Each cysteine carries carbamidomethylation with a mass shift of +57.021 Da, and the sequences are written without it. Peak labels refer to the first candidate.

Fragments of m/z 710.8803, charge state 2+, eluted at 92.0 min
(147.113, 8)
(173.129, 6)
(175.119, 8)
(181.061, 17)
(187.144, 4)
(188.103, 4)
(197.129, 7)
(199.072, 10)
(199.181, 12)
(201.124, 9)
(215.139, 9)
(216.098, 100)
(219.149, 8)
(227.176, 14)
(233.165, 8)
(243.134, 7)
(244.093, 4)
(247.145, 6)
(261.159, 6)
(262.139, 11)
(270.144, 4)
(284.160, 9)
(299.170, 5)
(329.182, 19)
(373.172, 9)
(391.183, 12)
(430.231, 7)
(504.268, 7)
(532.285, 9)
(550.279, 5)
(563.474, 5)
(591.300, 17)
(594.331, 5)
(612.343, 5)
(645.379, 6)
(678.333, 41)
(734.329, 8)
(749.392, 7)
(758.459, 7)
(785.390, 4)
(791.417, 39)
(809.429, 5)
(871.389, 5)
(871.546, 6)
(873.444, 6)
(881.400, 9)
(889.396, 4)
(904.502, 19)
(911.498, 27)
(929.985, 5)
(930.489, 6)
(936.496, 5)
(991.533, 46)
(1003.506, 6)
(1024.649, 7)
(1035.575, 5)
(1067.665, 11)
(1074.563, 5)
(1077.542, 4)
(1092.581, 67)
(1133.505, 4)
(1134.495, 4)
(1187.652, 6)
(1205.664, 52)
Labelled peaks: [(147.113, "y1 +K"), (262.139, "y2 +D"), (391.183, "y3 +E"), (504.268, "y4 +I"), (591.300, "y5 +S"), (678.333, "y6 +S"), (791.417, "y7 +L"), (904.502, "y8 +L"), (991.533, "y9 +S"), (1092.581, "y10 +T"), (1205.664, "y11 +L"), (216.098, "b2 +SQ"), (329.182, "b3 +L"), (430.231, "b4 +T"), (373.172, "y3-H2O"), (1074.563, "y10-H2O"), (1187.652, "y11-H2O"), (594.331, "y11-H2O++"), (199.072, "b2-NH3"), (188.103, "a2"), (173.129, "internal SL-CO"), (187.144, "internal LT-CO"), (197.129, "internal LT-H2O"), (199.181, "internal LL-CO"), (201.124, "internal SL"), (215.139, "internal LT"), (227.176, "internal LL"), (243.134, "internal IE")]
Putative IDs:
1) SQLTSLLSSIEDK: almost certain, 99%
Modifications: none
Molecular formula: C60H105N15O24
Theoretical neutral mass: 1419.7457 Da
Precursor mass error: +0.3 ppm
Cleavages seen: 11 of 12
Neutral mass: 1419.746 Da
Residues whose order the peaks leave open: S1-Q2

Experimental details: Species: Homo sapiens. Sample conditions: strain: NB4; material: cells; medium: RPMI-1640; method: label-free nanoLC-MS/MS, Q Exactive, Top10 HCD. Fragmentation mode: HCD.